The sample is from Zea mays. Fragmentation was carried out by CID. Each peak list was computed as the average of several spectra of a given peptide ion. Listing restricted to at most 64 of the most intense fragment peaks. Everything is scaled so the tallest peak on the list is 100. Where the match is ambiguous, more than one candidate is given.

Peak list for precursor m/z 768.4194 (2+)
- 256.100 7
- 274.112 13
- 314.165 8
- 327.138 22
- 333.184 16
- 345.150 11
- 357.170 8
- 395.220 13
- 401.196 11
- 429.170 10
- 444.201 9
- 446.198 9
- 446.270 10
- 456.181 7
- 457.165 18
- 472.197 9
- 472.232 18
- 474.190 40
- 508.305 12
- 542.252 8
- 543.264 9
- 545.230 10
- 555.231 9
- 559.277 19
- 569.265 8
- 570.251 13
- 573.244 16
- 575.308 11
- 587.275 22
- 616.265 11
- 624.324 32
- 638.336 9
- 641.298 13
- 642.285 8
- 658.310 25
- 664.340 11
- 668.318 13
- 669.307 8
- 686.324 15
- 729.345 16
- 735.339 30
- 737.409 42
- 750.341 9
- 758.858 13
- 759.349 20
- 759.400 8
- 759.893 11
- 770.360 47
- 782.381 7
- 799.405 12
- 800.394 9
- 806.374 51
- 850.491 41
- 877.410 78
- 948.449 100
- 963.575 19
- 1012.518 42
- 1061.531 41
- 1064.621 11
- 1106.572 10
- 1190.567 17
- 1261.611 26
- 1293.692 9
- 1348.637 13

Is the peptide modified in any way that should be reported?
No, there is none to report.

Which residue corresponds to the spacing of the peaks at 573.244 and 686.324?
Observed 113.080, residue mass 113.084, matched to leucine or isoleucine (L/I).

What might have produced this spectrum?
LENDTIILGYISGK (99%)

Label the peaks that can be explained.
357.17 (b_3), 444.20 (a_4), 472.20 (b_4), 555.23 (b_5-H2O), 573.24 (b_5), 624.32 (y_6), 638.34 (y_12-H2O^2), 668.32 (b_6-H2O), 686.32 (b_6), 737.41 (y_7), 759.40 (precursor-H2O^2), 759.89 (precursor-NH3^2), 782.38 (b_7-NH3), 799.41 (b_7), 850.49 (y_8), 963.58 (y_9), 1064.62 (y_10), 1293.69 (y_12)

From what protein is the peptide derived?
Translation initiation factor IF-1, chloroplastic (infA, P46618), residues 37 to 50.

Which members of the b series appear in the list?
b3, b4, b5, b6 and b7.